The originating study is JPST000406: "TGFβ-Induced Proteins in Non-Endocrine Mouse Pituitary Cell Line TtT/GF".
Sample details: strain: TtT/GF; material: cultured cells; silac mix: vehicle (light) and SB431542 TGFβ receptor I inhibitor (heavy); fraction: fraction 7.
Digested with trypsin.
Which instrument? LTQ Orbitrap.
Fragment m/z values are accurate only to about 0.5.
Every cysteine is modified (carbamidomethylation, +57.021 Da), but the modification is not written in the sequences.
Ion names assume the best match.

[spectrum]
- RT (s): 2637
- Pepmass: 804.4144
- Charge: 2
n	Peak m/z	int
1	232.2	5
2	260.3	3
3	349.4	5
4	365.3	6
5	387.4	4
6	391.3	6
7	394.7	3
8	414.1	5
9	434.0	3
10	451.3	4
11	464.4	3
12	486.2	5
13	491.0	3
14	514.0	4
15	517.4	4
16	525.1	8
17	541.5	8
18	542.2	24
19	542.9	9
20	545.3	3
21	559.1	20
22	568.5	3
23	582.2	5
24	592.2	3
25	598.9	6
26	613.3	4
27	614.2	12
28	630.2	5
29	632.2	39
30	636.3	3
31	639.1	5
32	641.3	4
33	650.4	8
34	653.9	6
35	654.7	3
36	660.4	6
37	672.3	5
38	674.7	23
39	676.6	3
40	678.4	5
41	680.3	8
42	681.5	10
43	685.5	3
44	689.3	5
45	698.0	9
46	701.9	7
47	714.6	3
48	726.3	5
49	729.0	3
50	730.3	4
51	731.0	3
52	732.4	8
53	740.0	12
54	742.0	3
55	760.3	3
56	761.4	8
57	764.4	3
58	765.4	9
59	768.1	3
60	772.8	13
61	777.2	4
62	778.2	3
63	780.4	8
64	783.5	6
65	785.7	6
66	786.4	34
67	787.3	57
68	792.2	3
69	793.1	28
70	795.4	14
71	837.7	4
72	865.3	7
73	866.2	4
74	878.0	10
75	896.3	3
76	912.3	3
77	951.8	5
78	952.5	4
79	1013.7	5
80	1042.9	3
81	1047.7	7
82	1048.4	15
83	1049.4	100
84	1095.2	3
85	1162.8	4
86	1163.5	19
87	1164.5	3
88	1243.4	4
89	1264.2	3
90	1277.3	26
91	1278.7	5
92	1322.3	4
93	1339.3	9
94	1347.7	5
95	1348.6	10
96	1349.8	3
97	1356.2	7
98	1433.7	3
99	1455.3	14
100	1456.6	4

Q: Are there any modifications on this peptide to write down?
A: Yes, as follows: a heavy SILAC label on K15.

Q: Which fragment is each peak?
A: 365.3 y3; 680.3 y6; 952.5 y9; 1049.4 y10; 1163.5 y11; 582.2 y11++; 1348.6 y13; 674.7 y13++; 559.1 b5; 1243.4 b12; 542.2 b5-NH3; 639.1 b6-NH3; 795.4 p-H2O++; 1164.5 y11 isotope

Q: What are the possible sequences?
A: CVANNPSGQDSLLVK(+6)
Probability: 0.99
Close rivals: none